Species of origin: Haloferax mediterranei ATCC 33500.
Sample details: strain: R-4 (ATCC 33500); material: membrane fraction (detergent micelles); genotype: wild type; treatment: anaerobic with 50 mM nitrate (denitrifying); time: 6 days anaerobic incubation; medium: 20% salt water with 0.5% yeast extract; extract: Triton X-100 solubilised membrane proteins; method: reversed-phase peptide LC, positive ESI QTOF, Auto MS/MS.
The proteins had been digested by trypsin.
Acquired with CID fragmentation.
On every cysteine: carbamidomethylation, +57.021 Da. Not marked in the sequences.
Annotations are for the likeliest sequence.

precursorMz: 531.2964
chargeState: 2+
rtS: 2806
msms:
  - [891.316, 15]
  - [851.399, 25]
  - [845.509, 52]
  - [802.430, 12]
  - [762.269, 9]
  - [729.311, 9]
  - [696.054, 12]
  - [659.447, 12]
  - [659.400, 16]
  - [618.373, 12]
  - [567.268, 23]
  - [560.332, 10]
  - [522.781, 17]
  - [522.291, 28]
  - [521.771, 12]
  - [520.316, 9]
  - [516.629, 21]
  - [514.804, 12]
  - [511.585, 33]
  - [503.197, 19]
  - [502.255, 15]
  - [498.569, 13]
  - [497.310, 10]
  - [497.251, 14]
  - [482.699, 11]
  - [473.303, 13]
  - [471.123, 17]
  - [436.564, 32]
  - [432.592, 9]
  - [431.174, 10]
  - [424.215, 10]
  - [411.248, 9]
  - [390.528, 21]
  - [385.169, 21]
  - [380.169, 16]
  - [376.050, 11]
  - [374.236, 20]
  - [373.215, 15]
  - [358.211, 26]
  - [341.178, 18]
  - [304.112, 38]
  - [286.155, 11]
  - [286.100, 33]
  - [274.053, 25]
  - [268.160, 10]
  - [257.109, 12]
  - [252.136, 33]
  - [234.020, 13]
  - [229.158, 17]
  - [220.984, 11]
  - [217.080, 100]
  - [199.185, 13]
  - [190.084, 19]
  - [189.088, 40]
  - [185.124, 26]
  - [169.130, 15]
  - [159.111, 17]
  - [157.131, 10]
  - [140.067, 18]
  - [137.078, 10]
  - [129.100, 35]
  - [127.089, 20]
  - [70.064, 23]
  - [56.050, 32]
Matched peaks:
129.100  y1-H2O
189.088  a2
217.080  b2
286.100  b3-H2O
304.112  b3
374.236  y3
385.169  b4-H2O
473.303  y4
502.255  b5
522.291  precursor-H2O++
522.781  precursor-NH3++
560.332  y5
659.400  y6
845.509  y8
Potential peptides: {"SESVVSVLNK": "confident, 99%"}
Modified residues: none
Chemical formula: C45H80N12O17
Monoisotopic mass: 1060.5764 Da
Precursor mass error: +1.7 ppm
Bond coverage: 6 of 9
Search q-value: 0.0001
Protein's organism: Haloferax mediterranei
Residues whose order the peaks leave open: S1-E2, L8-K10